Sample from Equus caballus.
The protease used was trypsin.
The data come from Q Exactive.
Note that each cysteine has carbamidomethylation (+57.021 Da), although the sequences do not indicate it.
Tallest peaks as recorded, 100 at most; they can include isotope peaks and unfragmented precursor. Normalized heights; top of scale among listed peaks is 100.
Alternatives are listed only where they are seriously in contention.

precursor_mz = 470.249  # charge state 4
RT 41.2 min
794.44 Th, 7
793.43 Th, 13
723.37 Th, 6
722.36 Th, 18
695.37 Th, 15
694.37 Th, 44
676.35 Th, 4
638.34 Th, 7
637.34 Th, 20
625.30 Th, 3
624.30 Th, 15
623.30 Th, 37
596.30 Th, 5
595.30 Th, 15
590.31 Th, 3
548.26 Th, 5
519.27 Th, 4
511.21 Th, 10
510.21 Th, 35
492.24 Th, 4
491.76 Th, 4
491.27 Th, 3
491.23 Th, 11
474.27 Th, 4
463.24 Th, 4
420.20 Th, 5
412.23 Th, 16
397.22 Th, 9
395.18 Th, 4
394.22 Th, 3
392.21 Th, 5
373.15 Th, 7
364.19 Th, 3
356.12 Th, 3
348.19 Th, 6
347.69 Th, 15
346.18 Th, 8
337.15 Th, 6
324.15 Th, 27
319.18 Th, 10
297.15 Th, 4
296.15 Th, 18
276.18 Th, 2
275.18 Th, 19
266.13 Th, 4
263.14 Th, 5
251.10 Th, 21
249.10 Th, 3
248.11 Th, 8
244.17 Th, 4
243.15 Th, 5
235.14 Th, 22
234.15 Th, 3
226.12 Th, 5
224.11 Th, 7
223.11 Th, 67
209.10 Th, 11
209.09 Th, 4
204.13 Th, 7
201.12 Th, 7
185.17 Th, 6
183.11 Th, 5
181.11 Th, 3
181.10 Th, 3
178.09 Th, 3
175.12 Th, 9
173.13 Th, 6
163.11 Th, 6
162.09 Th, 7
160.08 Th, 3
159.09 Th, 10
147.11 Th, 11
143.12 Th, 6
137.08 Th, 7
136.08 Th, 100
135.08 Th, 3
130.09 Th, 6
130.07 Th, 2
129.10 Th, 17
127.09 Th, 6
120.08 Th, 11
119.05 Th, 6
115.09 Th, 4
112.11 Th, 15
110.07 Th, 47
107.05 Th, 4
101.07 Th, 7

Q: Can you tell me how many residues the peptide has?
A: The peptide has 17 residues.

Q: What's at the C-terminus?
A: Lysine [K].

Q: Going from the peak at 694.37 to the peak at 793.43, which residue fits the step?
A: The difference is 99.06, which corresponds to valine (V), residue mass 99.07.

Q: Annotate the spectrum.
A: 101.07: immonium Q, 110.07: immonium H, 129.10: y1-H2O, 130.09: y1-NH3, 136.08: immonium Y, 137.08: immonium Y isotope, 147.11: y1, 159.09: immonium W, 173.13: LS-CO internal, 181.11: HA-CO internal, 183.11: LS-H2O internal, 201.12: LS internal, 204.13: y2, 209.10: HA internal, 223.11: SY-CO internal, 224.11: SY-CO internal isotope, 226.12: PQ internal, 235.14: YV-CO internal, 251.10: SY internal, 263.14: YV internal, 266.13: QH internal, 275.18: y3, 276.18: y3 isotope, 296.15: a2, 297.15: a2 isotope, 319.18: y6^2, 324.15: b2, 346.18: LSY-H2O internal, 347.69: y7^2, 348.19: y7^2 isotope, 364.19: LSY internal, 373.15: WAD internal, 394.22: y4-H2O, 395.18: b3, 397.22: y8^2, 412.23: y4, 420.20: GPQH internal, 510.21: b4, 511.21: b4 isotope, 595.30: a5, 596.30: a5 isotope, 623.30: b5, 624.30: b5 isotope, 625.30: b5 2nd isotope, 637.34: y6, 638.34: y6 isotope, 694.37: y7, 695.37: y7 isotope, 722.36: b6, 723.37: b6 isotope, 793.43: y8, 794.44: y8 isotope

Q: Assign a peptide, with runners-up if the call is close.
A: HWADLVLSYVGPQHAGK, 0.99

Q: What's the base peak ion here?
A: m/z 136.08 is due to immonium Y, that is, the immonium ion of tyrosine.

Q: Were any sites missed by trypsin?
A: None present.